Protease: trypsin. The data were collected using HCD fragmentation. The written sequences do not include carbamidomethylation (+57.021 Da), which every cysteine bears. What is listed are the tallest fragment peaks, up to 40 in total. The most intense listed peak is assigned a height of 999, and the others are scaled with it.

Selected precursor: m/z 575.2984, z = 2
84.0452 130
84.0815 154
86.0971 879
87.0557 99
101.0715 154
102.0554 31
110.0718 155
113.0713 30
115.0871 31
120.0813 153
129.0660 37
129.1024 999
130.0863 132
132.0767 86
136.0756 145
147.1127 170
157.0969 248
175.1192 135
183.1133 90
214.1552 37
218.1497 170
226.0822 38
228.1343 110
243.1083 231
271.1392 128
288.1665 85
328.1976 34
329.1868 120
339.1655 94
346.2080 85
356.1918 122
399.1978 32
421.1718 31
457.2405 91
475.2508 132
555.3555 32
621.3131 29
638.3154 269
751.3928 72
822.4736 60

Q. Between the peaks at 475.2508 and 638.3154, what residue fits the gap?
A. The spacing comes out at 163.0646. That corresponds to tyrosine (Y), residue mass 163.0633.

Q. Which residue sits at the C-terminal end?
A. Residue: lysine (K).

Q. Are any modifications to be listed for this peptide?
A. Yep: carbamylation on the N-terminus.

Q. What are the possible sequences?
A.
1. [Carbamyl]-INQLYEQAK (high)

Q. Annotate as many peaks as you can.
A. 84.0452 imm(E-H2O), 84.0815 imm(K-NH3), 86.0971 imm(L/I), 87.0557 imm(N), 101.0715 imm(Q), 102.0554 imm(E), 129.1024 a1, 130.0863 y1-NH3, 136.0756 imm(Y), 147.1127 y1, 157.0969 b1, 218.1497 y2, 243.1083 internal-NQ, 271.1392 b2, 328.1976 y3-H2O, 346.2080 y3, 356.1918 internal-NQL, 399.1978 b3, 421.1718 internal-YEQ, 457.2405 y4-H2O, 475.2508 y4, 638.3154 y5, 751.3928 y6

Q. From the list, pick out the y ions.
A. y1, y2, y3, y4, y5 and y6.

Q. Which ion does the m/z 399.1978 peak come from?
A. You are looking at b3 at m/z 399.1978, which corresponds to the first 3 residues (INQ), charge 1+.